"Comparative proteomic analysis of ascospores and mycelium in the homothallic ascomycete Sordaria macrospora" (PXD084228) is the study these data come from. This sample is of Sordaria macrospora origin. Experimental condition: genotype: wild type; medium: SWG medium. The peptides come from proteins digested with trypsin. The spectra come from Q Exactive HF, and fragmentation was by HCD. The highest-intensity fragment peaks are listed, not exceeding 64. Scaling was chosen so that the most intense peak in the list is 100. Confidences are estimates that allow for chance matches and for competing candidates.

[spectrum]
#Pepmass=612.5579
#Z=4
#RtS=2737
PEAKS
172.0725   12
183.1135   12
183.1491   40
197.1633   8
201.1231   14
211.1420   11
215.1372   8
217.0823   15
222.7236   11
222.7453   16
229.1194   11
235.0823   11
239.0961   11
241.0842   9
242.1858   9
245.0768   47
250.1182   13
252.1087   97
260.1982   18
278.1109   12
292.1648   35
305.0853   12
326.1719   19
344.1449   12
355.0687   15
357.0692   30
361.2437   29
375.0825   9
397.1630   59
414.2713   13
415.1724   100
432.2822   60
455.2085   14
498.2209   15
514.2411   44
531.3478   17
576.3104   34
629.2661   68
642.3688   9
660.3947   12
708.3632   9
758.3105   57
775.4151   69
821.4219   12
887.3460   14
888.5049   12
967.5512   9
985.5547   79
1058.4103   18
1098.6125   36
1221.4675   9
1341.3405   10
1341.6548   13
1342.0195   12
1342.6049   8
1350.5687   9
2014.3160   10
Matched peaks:
* 260.1982 = y2+
* 361.2437 = y3+
* 432.2822 = y4+
* 531.3478 = y5+
* 660.3947 = y6+
* 775.4151 = y7+
* 888.5049 = y8+
* 985.5547 = y9+
* 252.1087 = b2+
* 415.1724 = b3+
* 514.2411 = b4+
* 629.2661 = b5+
* 758.3105 = b6+
* 887.3460 = b7+
* 1058.4103 = b9+
* 1221.4675 = b10+
* 242.1858 = y2-H2O+
* 414.2713 = y4-H2O+
* 967.5512 = y9-H2O+
* 235.0823 = b2-NH3+
* 397.1630 = b3-H2O+
* 172.0725 = internal-GN
* 183.1491 = internal-LP-CO
* 201.1231 = internal-LD-CO
* 211.1420 = internal-LP
* 215.1372 = internal-TI
* 217.0823 = internal-DE-CO
* 229.1194 = internal-LD
* 245.0768 = internal-DE
* 250.1182 = internal-NY-CO
* 278.1109 = internal-NY
* 292.1648 = internal-YK
* 326.1719 = internal-PLD
* 344.1449 = internal-VDE
Best match: HNYVDEEGNYKLPLDEVATIK [very high, 99%]
Bond coverage: 16 of 20 | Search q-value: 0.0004 | From protein: Importin N-terminal domain-containing protein (SMACR_04482, A0A8S9A044) | Species: Sordaria macrospora | Precursor neutral mass: 2446.202 Da | Residues whose order the peaks leave open: H1-N2, G8-N9, K11-L12, I20-K21